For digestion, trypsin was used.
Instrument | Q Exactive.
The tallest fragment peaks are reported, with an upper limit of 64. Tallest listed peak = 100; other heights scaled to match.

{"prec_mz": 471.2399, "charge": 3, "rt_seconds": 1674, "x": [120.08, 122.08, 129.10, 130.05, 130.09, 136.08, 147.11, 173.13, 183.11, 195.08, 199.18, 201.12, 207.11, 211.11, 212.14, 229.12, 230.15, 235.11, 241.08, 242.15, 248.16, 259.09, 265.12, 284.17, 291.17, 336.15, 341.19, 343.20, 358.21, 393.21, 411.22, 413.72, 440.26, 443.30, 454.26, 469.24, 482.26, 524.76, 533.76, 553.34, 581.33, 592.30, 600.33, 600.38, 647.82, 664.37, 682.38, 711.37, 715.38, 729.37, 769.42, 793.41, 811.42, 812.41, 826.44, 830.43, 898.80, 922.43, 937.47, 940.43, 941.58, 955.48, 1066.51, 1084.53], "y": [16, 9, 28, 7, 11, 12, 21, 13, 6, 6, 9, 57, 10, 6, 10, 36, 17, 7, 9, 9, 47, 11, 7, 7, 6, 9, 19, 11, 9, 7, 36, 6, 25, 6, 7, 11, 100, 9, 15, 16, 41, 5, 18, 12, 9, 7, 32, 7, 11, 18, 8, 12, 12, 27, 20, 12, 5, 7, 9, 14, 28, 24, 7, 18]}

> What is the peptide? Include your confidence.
{"VEVEEGSEIVGHK": "secure"}

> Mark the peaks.
147.11 = y1, 284.17 = y2, 341.19 = y3, 440.26 = y4, 553.34 = y5, 769.42 = y7, 826.44 = y8, 413.72 = y8^2, 955.48 = y9, 1084.53 = y10, 592.30 = y11^2, 229.12 = b2, 129.10 = y1-H2O, 130.09 = y1-NH3, 937.47 = y9-H2O, 469.24 = y9-H2O^2, 1066.51 = y10-H2O, 533.76 = y10-H2O^2, 647.82 = y12-H2O^2, 211.11 = b2-H2O, 201.12 = a2

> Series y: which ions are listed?
y1, y2, y3, y4, y5, y7, y8, y9, y10 and y11.

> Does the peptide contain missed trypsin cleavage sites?
No missed sites.

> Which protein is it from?
Fibronectin-binding protein (EP54_14765, A0A2C9TR65), residues 170 to 182; the same sequence is also encoded elsewhere (other genes: 3).